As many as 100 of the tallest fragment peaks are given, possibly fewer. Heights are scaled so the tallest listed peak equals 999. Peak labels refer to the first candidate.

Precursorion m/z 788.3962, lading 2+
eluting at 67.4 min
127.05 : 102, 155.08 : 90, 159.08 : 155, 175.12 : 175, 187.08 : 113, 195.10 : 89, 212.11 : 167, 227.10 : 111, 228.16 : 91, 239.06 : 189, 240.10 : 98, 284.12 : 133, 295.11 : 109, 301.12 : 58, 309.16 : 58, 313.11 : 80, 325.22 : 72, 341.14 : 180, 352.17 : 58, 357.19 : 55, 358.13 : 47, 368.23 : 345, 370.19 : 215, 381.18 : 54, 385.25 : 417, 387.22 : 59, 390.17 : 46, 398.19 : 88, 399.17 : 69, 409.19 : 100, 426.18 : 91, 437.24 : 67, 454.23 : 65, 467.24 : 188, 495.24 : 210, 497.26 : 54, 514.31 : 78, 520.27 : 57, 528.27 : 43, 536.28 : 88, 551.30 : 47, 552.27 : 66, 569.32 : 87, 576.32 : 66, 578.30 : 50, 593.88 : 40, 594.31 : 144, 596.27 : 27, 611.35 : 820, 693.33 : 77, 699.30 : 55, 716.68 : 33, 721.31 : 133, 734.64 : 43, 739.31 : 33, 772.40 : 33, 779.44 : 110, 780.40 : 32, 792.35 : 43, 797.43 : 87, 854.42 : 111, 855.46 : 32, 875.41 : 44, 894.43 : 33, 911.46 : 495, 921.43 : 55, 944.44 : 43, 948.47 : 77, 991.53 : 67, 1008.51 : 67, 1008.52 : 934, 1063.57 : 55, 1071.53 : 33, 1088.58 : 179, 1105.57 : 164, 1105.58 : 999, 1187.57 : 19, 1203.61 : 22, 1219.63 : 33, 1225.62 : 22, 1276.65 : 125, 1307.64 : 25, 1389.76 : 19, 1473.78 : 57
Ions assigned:
  385.25 y(3)
  611.35 y(5)
  797.43 y(6)
  911.46 y(8)
  1008.52 y(9)
  1105.58 y(10)
  1219.63 y(11)
  1276.65 y(12)
  368.23 y(3)-NH3
  497.26 y(4)-NH3
  779.44 y(6)-H2O
  780.40 y(6)-NH3
  894.43 y(8)-NH3
  155.08 int(PG)
  227.10 int(PE)
  495.24 int(PPGGW)
Peptide call: GELGNPPGGWPEPLR (prob. 99%)
Modifications: none
Precursor mass error: -4.0 ppm
Matched intensity: 47%
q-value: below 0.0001
Protein match: Pyruvate carboxylase (Cgl0689, H7C7K2)
Position in protein: 919-933
Organism: Corynebacterium glutamicum
Order not fixed by the main ion series: G1-L3, P11-E12, P13-R15

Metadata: Derived from Corynebacterium glutamicum ATCC 13032. Recorded for this sample: strain: ATCC 13032; genotype: wild type; material: cells; medium: glucose minimal medium; time: late exponential phase; treatment: regular iron; dose: 36 µM iron. The proteins had been digested by trypsin. Source instrument: TripleTOF 6600.